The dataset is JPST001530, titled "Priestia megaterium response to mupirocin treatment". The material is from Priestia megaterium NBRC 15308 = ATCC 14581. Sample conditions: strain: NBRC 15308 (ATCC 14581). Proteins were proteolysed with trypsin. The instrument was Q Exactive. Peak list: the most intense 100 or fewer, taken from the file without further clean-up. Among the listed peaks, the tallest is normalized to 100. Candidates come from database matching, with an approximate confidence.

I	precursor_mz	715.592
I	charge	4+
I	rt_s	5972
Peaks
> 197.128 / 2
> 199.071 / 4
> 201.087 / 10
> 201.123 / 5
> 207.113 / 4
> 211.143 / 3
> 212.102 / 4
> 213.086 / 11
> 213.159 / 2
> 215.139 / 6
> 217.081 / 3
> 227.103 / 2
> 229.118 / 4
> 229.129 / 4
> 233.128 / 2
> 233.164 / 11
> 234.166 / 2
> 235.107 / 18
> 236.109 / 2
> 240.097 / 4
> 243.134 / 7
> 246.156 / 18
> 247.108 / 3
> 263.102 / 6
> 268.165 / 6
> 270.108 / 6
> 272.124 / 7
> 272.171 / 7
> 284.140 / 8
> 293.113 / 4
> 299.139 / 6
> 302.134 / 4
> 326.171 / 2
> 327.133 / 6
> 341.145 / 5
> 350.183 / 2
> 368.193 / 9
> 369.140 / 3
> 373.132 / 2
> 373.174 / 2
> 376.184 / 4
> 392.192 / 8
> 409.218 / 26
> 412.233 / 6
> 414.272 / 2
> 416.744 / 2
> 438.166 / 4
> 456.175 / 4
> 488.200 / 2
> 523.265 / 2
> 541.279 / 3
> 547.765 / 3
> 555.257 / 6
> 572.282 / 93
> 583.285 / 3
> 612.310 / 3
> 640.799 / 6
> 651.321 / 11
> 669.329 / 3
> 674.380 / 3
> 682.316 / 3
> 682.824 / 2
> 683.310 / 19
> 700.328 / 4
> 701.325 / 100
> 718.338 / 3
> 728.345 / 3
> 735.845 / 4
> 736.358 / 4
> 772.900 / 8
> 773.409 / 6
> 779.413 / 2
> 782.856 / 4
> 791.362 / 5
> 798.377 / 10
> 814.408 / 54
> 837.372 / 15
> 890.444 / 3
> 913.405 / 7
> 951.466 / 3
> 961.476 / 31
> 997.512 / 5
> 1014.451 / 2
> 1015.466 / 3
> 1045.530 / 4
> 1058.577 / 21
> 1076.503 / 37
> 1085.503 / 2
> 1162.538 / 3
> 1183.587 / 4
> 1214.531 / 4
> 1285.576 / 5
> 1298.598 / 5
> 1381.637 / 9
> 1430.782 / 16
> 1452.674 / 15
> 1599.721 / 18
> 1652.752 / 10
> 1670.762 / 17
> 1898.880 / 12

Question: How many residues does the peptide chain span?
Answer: Length: 25 residues.

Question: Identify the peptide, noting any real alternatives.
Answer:
* EAGKPWKEADADTAEAIDFLEYYAR - firm

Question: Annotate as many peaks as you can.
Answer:
mz,ion
199.071,int DT-H2O
201.087,b2+
201.123,int ID-CO
207.113,int YA-CO
215.139,int LE-CO
217.081,int DT
229.118,int ID
229.129,y2-NH3+
233.128,b5-H2O++
235.107,int YA
236.109,int YA 13C
240.097,b3-H2O+
243.134,int LE
246.156,y2+
263.102,int DF
272.124,int AEA
284.140,int PW
293.113,int EY
299.139,int YY-CO
302.134,int TAE
327.133,int YY
368.193,b4-H2O+
373.132,int ADAD
373.174,int TAEA
376.184,int IDF
392.192,y3-NH3+
409.218,y3+
412.233,int KPW
438.166,int EYY-H2O
456.175,int EYY
541.279,int PWKE
547.765,b10-H2O++
555.257,y4-NH3+
572.282,y4+
583.285,b11-H2O++
612.310,int PWKEA
640.799,b12-H2O++
651.321,b6-H2O+
669.329,b6+
683.310,y5-H2O+
700.328,b13++
701.325,y5+
735.845,b14++
779.413,b7-H2O+
791.362,b15-H2O++
814.408,y6+
961.476,y7+
997.512,b9+
1076.503,y8+
1298.598,b12+
1381.637,b13-H2O+
1452.674,b14-H2O+
1599.721,b15+
1652.752,b16-H2O+
1670.762,b16+
1898.880,b18+

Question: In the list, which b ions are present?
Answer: b2, b6, b9, b12, b13, b14, b15, b16 and b18.

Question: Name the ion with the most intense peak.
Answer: m/z 701.325: y5+, the last 5 residues (EYYAR), charge 1+.

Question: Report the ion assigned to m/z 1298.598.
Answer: The peak at m/z 1298.598 comes from b12+, that is, the first 12 residues (EAGKPWKEADAD), charge 1+.